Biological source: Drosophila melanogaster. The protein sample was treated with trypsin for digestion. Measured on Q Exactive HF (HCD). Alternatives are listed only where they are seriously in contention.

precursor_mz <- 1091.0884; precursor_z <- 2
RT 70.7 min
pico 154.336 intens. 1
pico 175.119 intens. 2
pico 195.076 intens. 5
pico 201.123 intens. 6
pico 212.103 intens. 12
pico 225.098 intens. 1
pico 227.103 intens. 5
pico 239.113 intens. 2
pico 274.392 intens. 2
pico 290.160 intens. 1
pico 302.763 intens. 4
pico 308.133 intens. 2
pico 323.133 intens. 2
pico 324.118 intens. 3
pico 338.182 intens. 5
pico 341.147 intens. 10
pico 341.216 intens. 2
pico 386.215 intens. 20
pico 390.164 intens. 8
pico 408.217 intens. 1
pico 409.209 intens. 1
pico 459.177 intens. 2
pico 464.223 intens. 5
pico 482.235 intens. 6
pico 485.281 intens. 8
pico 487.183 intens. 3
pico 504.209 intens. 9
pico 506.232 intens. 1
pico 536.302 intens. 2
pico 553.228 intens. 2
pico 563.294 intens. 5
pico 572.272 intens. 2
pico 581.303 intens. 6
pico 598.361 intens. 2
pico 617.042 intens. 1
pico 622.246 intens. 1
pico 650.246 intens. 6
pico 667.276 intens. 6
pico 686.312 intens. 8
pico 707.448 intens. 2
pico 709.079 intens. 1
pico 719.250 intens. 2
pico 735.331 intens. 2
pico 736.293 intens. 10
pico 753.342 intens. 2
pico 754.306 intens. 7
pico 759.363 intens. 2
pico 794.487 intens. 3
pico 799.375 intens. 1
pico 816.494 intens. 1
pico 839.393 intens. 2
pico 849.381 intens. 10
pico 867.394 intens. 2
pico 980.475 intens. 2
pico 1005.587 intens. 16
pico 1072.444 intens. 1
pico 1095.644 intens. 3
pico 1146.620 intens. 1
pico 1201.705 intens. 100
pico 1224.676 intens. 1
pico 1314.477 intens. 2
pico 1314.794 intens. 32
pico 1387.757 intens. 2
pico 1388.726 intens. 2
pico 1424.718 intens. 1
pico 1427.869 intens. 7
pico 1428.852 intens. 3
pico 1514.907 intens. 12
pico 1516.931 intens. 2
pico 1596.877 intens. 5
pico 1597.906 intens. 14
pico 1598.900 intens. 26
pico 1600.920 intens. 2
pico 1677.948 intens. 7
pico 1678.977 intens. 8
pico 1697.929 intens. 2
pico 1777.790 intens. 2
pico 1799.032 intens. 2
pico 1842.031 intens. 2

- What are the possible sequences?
    NPEYYSIIPVPNPVIVPGGR (99%)

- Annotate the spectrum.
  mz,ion
175.119,y1
386.215,y4
485.281,y5
598.361,y6
794.487,y8
1005.587,y10
1201.705,y12
1314.794,y13
1427.869,y14
1514.907,y15
1677.948,y16
212.103,b2
341.147,b3
504.209,b4
667.276,b5
754.306,b6
867.394,b7
980.475,b8
195.076,b2-NH3
323.133,b3-H2O
324.118,b3-NH3
487.183,b4-NH3
650.246,b5-NH3
736.293,b6-H2O
849.381,b7-H2O
839.393,a7
201.123,internal SI
227.103,internal PE
390.164,internal PEY
553.228,internal PEYY
753.342,internal PEYYSI

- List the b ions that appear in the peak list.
  b2, b3, b4, b5, b6, b7 and b8.

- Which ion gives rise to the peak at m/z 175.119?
  That's y1 at m/z 175.119, in other words the last residue (R), charge 1+.

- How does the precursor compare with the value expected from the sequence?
  A theoretical m/z of 1091.0888 puts the error at -0.3 ppm.